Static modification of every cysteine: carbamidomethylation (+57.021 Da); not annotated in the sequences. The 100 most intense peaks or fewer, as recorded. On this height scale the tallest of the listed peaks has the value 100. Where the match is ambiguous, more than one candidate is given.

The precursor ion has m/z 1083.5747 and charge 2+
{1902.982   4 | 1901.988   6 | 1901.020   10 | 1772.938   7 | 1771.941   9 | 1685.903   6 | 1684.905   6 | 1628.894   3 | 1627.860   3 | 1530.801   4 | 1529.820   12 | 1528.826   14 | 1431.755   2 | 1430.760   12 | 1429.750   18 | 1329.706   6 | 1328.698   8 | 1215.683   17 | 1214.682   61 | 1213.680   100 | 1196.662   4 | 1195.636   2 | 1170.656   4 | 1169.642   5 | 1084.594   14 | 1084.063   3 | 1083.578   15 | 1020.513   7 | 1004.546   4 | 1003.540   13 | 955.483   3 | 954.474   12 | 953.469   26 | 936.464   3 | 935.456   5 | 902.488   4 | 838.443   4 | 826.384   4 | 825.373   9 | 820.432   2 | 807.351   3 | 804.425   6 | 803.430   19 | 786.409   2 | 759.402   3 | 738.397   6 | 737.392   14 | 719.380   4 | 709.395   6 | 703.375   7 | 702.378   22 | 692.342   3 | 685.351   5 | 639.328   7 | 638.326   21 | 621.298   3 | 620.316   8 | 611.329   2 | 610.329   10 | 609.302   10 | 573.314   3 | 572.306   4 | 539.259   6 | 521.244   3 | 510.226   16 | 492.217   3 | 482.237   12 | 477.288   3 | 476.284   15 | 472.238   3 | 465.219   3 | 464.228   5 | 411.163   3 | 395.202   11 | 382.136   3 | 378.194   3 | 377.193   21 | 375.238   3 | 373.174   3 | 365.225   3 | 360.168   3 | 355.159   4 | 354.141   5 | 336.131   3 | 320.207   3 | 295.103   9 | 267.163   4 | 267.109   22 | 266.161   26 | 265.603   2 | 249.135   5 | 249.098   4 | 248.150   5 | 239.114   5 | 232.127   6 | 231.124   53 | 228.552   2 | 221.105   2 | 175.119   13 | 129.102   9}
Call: KHESGVVTDPITVTPETSLR [very high, 99%]
Molecular formula: C93H156N26O33
Calculated mass: 2165.1328 Da
Precursor error: +0.9 ppm
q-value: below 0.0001
From protein: Inosine-5'-monophosphate dehydrogenase (guaB, B4EY60)
Position in protein: 88-107
Precursor neutral mass: 2165.135 Da
Residues whose order the peaks leave open: K1-H2, P10-I11, P15-E16, S18-L19
Peak labels:
1213.680 → y11
1214.682 → y11 isotope
266.161 → b2
953.469 → b9
702.378 → y6
267.109 → int. HE
638.326 → b6
377.193 → b3-H2O
803.430 → y7
1429.750 → y13
1215.683 → y11 2nd isotope
1083.578 → precursor++
476.284 → y4
737.392 → b7
1528.826 → y14
1003.540 → y9
175.119 → y1
482.237 → b4
1529.820 → y14 isotope
1430.760 → y13 isotope
954.474 → b9 isotope
395.202 → b3
610.329 → a6
1771.941 → y17
1328.698 → y12
620.316 → b6-H2O
703.375 → y6 isotope
1772.938 → y17 isotope
639.328 → b6 isotope
738.397 → b7 isotope
539.259 → b5
709.395 → a7
1684.905 → y16
1685.903 → y16 isotope
1329.706 → y12 isotope
935.456 → b9-H2O
354.141 → int. HES
685.351 → y6-NH3
249.135 → b2-NH3
239.114 → int. HE-CO
464.228 → b4-H2O
248.150 → b2-H2O
1196.662 → y11-NH3
838.443 → b8
249.098 → int. HE-H2O
902.488 → y8
719.380 → b7-H2O
267.163 → b2 isotope
1004.546 → y9 isotope
373.174 → int. ESGV
936.464 → b9-H2O isotope
411.163 → int. HESG
378.194 → b3-H2O isotope
375.238 → y3
621.298 → b6-NH3
955.483 → b9 2nd isotope
336.131 → int. HES-H2O
477.288 → y4 isotope
521.244 → b5-H2O
786.409 → y7-NH3
611.329 → a6 isotope
1431.755 → y13 2nd isotope
820.432 → b8-H2O

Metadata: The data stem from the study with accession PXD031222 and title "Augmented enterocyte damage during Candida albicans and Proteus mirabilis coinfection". Organisms in this study: Candida albicans and Proteus mirabilis HI4320. Experimental condition: strain: HI4320; medium: KBM cell culture medium; treatment: none (unconditioned medium); time: 5 h. Enzymatic digestion was performed using trypsin. For these measurements the instrument was Q Exactive HF.